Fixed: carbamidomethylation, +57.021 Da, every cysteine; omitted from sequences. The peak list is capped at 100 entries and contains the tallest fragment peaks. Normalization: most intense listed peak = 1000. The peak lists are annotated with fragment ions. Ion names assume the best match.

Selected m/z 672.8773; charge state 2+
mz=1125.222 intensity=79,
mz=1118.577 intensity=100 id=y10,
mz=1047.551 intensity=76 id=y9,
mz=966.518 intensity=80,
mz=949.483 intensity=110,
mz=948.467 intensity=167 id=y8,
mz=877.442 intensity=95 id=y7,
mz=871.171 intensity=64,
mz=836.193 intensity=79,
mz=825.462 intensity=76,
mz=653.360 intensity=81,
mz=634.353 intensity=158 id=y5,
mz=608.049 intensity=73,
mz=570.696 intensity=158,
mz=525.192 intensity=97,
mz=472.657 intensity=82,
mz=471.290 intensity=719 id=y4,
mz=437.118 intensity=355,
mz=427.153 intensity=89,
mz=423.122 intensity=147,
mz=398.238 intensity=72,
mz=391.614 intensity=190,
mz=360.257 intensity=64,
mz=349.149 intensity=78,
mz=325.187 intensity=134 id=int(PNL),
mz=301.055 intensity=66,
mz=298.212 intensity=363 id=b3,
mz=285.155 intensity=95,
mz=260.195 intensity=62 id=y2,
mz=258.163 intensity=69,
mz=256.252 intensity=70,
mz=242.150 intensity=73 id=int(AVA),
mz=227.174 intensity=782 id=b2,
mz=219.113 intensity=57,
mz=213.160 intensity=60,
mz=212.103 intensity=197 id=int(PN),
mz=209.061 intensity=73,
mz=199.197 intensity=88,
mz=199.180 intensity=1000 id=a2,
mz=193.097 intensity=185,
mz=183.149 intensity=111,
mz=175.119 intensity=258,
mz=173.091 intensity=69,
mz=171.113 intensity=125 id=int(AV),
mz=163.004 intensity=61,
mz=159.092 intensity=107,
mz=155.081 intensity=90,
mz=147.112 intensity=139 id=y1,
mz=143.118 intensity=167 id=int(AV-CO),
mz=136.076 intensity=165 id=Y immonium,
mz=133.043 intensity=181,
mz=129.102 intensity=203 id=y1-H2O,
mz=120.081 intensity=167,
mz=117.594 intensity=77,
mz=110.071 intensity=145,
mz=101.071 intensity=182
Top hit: LIAVAENYPNLK - almost certain
Monoisotopic mass: 1343.7449 Da; Intensity explained: 53%; Cleavages seen: 8 of 11; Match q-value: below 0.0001; Protein match: LemA family protein (NITMOv2_4640, A0A0K2GJ93); Order not shown by the fragments: E6-N7, P9-N10

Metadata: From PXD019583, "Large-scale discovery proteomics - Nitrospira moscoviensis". The specimen is from Nitrospira moscoviensis. The sample: run type: fraction series; strain: M-1; genome: NZ_CP011801.1; material: cells; medium: NOB mineral salts medium with nitrite; setting: membrane bioreactor, steady state; extract: soluble protein fraction, high pH reversed-phase fractionated; fraction: high pH fraction 8. Proteolytic enzyme: trypsin. The instrument used was Q Exactive.